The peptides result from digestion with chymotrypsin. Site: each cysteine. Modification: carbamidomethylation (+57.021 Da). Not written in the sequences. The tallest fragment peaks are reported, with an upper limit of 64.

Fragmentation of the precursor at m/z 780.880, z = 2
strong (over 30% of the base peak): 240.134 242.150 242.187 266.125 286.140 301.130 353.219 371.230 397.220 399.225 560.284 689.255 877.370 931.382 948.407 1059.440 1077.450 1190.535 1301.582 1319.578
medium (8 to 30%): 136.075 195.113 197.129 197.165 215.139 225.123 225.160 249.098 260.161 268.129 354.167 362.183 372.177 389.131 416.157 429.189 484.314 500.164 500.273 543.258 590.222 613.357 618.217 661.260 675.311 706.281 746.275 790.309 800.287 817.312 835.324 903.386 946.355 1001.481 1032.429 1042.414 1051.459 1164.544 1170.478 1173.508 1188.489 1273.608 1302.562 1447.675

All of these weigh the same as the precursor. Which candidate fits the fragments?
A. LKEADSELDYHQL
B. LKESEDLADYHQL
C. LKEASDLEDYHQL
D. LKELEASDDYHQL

LKELEASDDYHQL, listed as D.

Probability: 99%
Assigned peaks: y(2) +QL at 260.16; y(3) +H at 397.22; y(4) +Y at 560.28; y(5) +D at 675.31; y(7) +SD at 877.37; y(8) +A at 948.41; y(9) +E at 1077.45; y(10) +L at 1190.54; y(11) +E at 1319.58; y(12) +K at 1447.68; b(2) +LK at 242.19; b(3) +E at 371.23; b(4) +L at 484.31; b(5) +E at 613.36; b(9) at 1001.48; b(10) +Y at 1164.54; y(2)-H2O at 242.15; y(4)-NH3 at 543.26; y(8)-NH3 at 931.38; y(9)-H2O at 1059.44; y(10)-NH3 at 1173.51; y(11)-NH3 at 1302.56; b(2)-NH3 at 225.16; b(3)-H2O at 353.22; internal-HQ at 266.13; internal-YH at 301.13; internal-ELE-H2O at 354.17; internal-ELE at 372.18; internal-ASDD at 389.13; internal-DYH at 416.16; internal-YHQ at 429.19; internal-KELE at 500.27; Y immonium at 136.08